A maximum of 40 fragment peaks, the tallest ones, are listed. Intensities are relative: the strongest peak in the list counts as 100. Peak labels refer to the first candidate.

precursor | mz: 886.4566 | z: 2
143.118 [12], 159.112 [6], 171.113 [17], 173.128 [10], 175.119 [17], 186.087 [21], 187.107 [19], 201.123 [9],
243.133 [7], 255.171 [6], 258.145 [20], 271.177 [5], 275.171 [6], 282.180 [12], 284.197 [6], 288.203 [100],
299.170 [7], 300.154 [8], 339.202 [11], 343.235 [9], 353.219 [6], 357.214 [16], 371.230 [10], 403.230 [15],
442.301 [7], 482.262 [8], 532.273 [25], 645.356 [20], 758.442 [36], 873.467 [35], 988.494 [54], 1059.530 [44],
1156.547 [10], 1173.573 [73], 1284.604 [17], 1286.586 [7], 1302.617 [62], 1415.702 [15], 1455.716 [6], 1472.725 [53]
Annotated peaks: {"175.12": "y1", "288.20": "y2", "403.23": "y3", "532.27": "y4", "645.36": "y5", "758.44": "y6", "873.47": "y7", "988.49": "y8", "1059.53": "y9", "1173.57": "y10", "1302.62": "y11", "1415.70": "y12", "1472.73": "y13", "187.11": "b2", "357.21": "b4", "271.18": "y2-NH3", "1156.55": "y10-NH3", "1284.60": "y11-H2O", "282.18": "b3-H2O", "339.20": "b4-H2O", "159.11": "a2", "143.12": "internal-IG-CO", "171.11": "internal-IG", "173.13": "internal-SI-CO", "186.09": "internal-NA", "201.12": "internal-SI", "243.13": "internal-LE", "258.15": "internal-SIG", "284.20": "internal-IGL", "300.15": "internal-GLE", "371.23": "internal-SIGL"}
Possible peptides:
1. VSIGLENADDLIEDLR 99%
Modified residues: none
Precursor mass error: -0.7 ppm
Intensity explained: 92%
Cleavages seen: 14 of 15
Protein's organism: Streptococcus mutans

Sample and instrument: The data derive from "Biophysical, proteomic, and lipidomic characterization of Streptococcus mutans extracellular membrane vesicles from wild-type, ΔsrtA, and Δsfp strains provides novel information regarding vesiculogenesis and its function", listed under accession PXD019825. The origin of the sample is Streptococcus mutans serotype C. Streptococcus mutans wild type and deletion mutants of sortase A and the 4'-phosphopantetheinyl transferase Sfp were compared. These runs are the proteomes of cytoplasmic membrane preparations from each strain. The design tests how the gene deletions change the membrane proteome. Conditions of this sample: material: cytoplasmic membrane; medium: Terleckyj defined medium; genotype: sfp deletion. Proteolytic enzyme: trypsin. The experiment used Q Exactive HF as its mass spectrometer.